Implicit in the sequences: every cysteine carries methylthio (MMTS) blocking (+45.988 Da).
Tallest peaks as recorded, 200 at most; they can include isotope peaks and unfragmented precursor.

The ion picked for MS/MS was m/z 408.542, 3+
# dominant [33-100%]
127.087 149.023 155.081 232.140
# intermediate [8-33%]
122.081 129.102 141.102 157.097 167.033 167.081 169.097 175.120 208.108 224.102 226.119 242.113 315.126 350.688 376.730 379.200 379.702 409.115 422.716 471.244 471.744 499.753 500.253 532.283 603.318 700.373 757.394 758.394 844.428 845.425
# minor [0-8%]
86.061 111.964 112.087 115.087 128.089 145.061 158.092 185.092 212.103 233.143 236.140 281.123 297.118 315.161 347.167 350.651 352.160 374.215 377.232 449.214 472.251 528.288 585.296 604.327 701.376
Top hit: GPAGPSGPAGKDGR (very strong)
Mods: none
Molecular formula: C50H82N18O18
Explained intensity: 77%
Backbone bonds with an ion: 11 of 13
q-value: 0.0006
Observed mass: 1222.604 Da
Residues the ladder does not order: G1-P2, G10-K11
Interpreted peaks:
112.087 → imm R-NH3
127.087 → a2
128.089 → a2 isotope
141.102 → internal-PA-CO
145.061 → internal-SG
155.081 → b2
157.097 → internal-PS-CO
158.092 → y1-NH3
167.081 → internal-PS-H2O
169.097 → internal-PA
175.120 → y1
185.092 → internal-PS
208.108 → b3-H2O
224.102 → internal-GPS-H2O
226.119 → b3
232.140 → y2
233.143 → y2 isotope
242.113 → internal-GPS
347.167 → y3
350.688 → y7++
379.200 → y8++
379.702 → y8++ isotope
422.716 → y9++
449.214 → b6-H2O
471.244 → y10++
471.744 → y10++ isotope
499.753 → y11++
500.253 → y11++ isotope
532.283 → y5
603.318 → y6
604.327 → y6 isotope
700.373 → y7
701.376 → y7 isotope
757.394 → y8
758.394 → y8 isotope
844.428 → y9
845.425 → y9 isotope

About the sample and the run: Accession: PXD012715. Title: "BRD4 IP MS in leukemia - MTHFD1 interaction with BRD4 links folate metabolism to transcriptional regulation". Sampled organism(s): Homo sapiens. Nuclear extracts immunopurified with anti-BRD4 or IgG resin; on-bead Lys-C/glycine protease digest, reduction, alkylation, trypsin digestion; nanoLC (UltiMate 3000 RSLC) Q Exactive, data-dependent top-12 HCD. The sample: material: nuclear extract of leukemia cells; treatment: IgG control pull-down; extract: BRD4 immunopurification, on-bead digest. Digestion: trypsin. Mass spectrometer: Q Exactive. Fragmentation method: HCD.